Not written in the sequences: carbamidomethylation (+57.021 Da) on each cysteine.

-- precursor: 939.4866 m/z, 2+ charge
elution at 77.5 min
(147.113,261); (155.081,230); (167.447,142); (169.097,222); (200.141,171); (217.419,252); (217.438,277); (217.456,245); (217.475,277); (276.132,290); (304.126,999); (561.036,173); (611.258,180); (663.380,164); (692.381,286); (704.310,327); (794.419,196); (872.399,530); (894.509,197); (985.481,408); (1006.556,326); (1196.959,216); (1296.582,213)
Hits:
  GLLELHMVLPAPDTDEK (confidence 0.90)
Elemental formula: C83H136N20O27S; Precursor error: -1.0 ppm; Share of listed intensity explained: 29%; Bonds covered: 6 of 16; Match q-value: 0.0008; Taxon: Bos taurus; Measured neutral mass: 1876.959 Da; Residues whose order the peaks leave open: G1-H6, P10-A11, P12-E16
Fragment ions:
y1 147.113
y6 704.310
y8 872.399
y9 985.481
b6 663.380
b7 794.419

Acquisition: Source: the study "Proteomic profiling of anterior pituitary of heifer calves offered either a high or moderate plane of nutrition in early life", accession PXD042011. Species sampled: Bos taurus. Conditions of this sample: material: anterior pituitary; time: 21 weeks of age. Proteins were subjected to digestion with trypsin. Run on Q Exactive HF, fragmented with HCD.